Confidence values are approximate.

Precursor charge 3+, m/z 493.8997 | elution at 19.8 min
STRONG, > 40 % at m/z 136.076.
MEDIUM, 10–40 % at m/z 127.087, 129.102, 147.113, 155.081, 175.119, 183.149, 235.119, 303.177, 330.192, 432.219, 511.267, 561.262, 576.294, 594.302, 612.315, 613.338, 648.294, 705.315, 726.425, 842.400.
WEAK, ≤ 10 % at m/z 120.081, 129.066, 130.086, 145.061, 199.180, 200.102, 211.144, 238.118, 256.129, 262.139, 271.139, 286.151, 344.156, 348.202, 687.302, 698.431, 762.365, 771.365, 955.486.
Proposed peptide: HPIYTYGSEEQR
Estimated confidence: 0.99
Modified residues: none; Calculated mass: 1478.6790 Da; Mass error: -1.2 ppm; Intensity explained: 63%; Backbone bonds with an ion: 10 of 11; Source protein: Glutaryl-CoA dehydrogenase, mitochondrial (Gcdh, Q60759); Position in protein: 150-161; Protein's organism: Mus musculus; Specificity: one end was not made by the enzyme; Order not fixed by the main ion series: H1-P2
What each peak is:
136.076  imm(Y)
705.315  y6
235.119  b2
303.177  y2
432.219  y3
330.192  b3-H2O
175.119  y1
594.302  b5-H2O
561.262  y4
612.315  b5
648.294  y5
511.267  b4
183.149  int(PI-CO)
687.302  y6-H2O
286.151  y2-NH3
211.144  int(PI)
348.202  b3
145.061  int(GS)
344.156  y6-H2O^2+

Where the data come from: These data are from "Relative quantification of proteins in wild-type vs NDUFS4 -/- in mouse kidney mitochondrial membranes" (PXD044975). organism=Mus musculus. Conditions of this sample: material: kidney mitochondrial membranes; genotype: wild type; health: healthy; time: age 4-5 weeks. The proteins underwent trypsin digestion. Fragment spectra were generated by HCD and measured on Q Exactive HF.